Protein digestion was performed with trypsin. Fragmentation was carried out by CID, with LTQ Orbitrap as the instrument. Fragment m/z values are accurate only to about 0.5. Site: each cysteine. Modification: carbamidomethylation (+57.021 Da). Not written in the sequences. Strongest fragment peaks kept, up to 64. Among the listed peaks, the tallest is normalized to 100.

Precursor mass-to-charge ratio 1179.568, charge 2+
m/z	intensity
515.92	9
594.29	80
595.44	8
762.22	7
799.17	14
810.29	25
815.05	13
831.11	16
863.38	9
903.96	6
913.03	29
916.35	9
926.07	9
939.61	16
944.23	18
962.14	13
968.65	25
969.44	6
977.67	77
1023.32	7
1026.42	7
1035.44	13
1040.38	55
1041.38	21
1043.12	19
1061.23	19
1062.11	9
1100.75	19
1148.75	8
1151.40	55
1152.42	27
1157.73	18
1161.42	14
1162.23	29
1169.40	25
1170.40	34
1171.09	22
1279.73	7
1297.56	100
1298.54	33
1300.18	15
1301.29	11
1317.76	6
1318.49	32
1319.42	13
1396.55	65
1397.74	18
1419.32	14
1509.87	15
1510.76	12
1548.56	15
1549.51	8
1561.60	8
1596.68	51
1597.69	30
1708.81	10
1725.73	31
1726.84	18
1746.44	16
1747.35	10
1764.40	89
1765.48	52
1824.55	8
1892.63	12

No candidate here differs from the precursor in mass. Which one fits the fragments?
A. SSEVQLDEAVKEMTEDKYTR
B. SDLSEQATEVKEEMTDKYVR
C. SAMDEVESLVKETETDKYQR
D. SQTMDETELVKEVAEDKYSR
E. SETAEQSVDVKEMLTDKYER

C, peptide SAMDEVESLVKETETDKYQR. Count of matched b and y ions: 3 for A, 6 for B, 25 for C, 2 for D and 1 for E.

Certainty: firm, 99%
Identified fragments: 1297.56 [y10], 594.29 [y4], 977.67 [y16²⁺], 1396.55 [y11], 1040.38 [y8], 1151.40 [y9-H2O], 1596.68 [y13], 1170.40 [parent-H2O²⁺], 1298.54 [y10 13C], 1318.49 [b12], 1725.73 [y14], 1597.69 [y13 13C], 913.03 [y15²⁺], 810.29 [y6], 1169.40 [y9], 1041.38 [y8 13C], 1100.75 [y18²⁺], 1061.23 [b10], 1726.84 [y14 13C], 1397.74 [y11 13C], 944.23 [b9-H2O], 831.11 [b8-H2O], 1548.56 [b14], 1161.42 [a11], 1319.42 [b12 13C], 1892.63 [b17], 1708.81 [y14-NH3], 515.92 [b5-H2O], 1062.11 [b10 13C], 863.38 [y14²⁺], 1549.51 [b14 13C], 595.44 [y4 13C], 1023.32 [y8-NH3], 762.22 [b7], 903.96 [y15-H2O²⁺]